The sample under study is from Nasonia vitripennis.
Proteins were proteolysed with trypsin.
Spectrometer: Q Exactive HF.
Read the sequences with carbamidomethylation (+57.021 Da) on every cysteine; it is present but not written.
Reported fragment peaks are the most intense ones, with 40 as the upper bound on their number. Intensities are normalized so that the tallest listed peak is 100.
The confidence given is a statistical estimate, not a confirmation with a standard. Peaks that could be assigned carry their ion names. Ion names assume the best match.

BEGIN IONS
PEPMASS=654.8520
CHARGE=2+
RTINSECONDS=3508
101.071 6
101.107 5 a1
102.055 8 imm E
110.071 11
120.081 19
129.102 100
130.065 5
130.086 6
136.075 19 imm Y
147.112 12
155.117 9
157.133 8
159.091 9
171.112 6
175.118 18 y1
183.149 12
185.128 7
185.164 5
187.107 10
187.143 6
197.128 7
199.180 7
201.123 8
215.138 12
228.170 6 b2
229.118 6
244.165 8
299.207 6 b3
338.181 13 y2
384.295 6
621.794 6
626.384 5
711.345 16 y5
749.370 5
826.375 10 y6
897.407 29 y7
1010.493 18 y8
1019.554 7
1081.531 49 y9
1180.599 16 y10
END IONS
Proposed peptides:
  KVAIADLMEYR (near certain)
Bonds covered: 8 of 10; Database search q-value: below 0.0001; Observed mass: 1307.689 Da; Residues whose order the peaks leave open: L7-E9